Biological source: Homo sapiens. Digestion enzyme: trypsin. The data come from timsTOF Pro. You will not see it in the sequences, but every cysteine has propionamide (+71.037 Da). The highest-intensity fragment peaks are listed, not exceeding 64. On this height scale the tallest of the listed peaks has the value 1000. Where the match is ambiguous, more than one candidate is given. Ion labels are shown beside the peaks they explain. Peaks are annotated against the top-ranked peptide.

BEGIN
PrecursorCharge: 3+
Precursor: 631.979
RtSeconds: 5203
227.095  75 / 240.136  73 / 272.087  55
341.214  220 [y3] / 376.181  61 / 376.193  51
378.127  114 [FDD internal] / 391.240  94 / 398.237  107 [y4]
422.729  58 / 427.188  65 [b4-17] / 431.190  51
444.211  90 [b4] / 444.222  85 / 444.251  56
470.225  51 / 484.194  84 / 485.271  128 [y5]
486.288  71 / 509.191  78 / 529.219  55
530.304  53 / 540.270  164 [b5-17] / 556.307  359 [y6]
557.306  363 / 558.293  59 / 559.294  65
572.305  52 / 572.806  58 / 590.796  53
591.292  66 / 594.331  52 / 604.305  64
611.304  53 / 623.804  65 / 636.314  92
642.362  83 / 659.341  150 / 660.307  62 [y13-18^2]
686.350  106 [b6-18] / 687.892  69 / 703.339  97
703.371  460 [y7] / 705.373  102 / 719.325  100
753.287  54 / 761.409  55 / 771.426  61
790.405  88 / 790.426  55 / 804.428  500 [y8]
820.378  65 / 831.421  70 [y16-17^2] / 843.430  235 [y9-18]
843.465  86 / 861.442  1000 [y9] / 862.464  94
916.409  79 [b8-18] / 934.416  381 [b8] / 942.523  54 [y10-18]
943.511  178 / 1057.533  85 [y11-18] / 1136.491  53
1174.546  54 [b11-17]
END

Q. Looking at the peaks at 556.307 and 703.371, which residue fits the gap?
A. Here the gap is 147.064, a match for phenylalanine (F) with its residue mass of 147.068.

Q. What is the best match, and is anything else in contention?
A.
1. SQLDLFDDVGTFASGPPK [0.99]

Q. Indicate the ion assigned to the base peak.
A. mz=861.442; ion=y9; description=the last 9 residues (GTFASGPPK), charge 1+

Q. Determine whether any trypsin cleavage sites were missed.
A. None.

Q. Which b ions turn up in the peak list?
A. b4 and b8.